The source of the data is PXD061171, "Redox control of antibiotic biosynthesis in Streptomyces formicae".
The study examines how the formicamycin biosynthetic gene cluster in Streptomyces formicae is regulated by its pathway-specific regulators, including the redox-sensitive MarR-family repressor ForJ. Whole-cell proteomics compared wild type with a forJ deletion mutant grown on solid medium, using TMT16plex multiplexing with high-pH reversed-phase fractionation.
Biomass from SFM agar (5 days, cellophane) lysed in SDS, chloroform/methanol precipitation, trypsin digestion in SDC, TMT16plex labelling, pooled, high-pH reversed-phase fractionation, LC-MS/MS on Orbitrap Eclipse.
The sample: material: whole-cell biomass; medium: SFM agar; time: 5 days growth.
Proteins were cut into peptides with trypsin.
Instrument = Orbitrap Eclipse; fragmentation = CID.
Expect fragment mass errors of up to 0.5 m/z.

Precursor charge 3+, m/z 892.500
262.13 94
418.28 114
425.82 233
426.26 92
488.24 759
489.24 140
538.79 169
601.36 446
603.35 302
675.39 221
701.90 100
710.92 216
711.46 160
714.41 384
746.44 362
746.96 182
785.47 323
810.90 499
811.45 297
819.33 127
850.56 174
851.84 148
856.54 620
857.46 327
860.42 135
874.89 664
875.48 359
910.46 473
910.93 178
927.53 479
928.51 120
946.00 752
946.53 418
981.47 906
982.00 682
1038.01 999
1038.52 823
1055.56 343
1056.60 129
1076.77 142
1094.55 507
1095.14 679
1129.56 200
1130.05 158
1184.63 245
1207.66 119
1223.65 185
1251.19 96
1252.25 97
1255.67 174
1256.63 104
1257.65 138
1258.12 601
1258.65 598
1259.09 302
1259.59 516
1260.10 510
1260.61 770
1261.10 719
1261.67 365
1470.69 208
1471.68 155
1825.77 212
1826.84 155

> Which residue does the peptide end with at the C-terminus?
R, arginine.

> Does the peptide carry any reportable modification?
Yes. What should be reported: a TMTpro tag on the N-terminus and a TMTpro tag on K2.

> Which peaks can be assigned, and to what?
262.13  y2
418.28  b1
425.82  b2 2+
488.24  y4
489.24  y4 isotope
538.79  b4 2+
601.36  y5
603.35  b5 2+
675.39  b7 2+
710.92  b8 2+
714.41  y6
746.44  b9 2+
785.47  y7
810.90  b10 2+
850.56  b2
856.54  y8
857.46  y8 isotope
874.89  b11 2+
910.46  b12 2+
927.53  y9
928.51  y9 isotope
946.00  b13 2+
981.47  b14 2+
1038.01  b15 2+
1055.56  y10
1056.60  y10 isotope
1076.77  b4
1094.55  b16 2+
1129.56  y19 2+
1184.63  y11
1207.66  b18 2+
1251.19  b19 2+
1255.67  y12
1256.63  y12 isotope
1470.69  y15
1471.68  y15 isotope
1825.77  y18
1826.84  y18 isotope

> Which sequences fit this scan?
[TMTpro]-LK[TMTpro]PEEGSAAEQAAALLPESR
Certainty: 99%
Could also be: nothing close

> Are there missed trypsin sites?
None were missed.

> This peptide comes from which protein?
NADPH-dependent F420 reductase (KY5_2261c, A0A291Q6D1), residues 136 to 155.